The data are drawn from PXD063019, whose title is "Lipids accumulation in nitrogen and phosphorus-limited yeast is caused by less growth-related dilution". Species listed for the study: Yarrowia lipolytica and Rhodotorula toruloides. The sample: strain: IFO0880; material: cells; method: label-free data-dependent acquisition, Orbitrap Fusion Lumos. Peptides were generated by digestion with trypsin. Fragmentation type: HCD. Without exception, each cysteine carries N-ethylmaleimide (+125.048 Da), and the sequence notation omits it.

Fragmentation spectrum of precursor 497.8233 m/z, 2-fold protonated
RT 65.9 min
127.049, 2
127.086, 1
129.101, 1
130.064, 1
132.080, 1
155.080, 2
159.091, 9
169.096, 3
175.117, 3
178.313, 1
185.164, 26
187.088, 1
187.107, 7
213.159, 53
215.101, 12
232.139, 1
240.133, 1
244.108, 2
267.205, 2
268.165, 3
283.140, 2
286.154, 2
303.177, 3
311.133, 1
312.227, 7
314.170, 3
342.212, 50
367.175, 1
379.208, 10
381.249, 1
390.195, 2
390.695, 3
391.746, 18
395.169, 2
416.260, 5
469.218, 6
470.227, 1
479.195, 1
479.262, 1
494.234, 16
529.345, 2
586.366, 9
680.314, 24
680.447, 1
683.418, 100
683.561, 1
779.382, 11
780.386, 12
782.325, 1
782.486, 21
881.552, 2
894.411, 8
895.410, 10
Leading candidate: LVVPGIIGAR (0.99)
Elemental formula: C46H83N13O11; Monoisotopic mass: 993.6335 Da; Precursor mass error: -1.5 ppm; Share of listed intensity explained: 66%; Cleavages seen: 8 of 9; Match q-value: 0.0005; Precursor neutral mass: 993.632 Da
Fragment matches: 175.117 y1+; 303.177 y3+; 416.260 y4+; 529.345 y5+; 586.366 y6+; 683.418 y7+; 342.212 y7++; 782.486 y8+; 391.746 y8++; 881.552 y9+; 213.159 b2+; 312.227 b3+; 286.154 y3-NH3+; 185.164 a2+; 127.086 PG-CO internal; 155.080 PG internal; 268.165 PGI internal; 381.249 PGII internal
Another precursor seems to contribute: VDVWDFGR [z=2] - 215.101 b2+; 232.139 y2+; 314.170 b3+; 379.208 y3+; 494.234 y4+; 680.314 y5+; 779.382 y6+; 894.411 y7+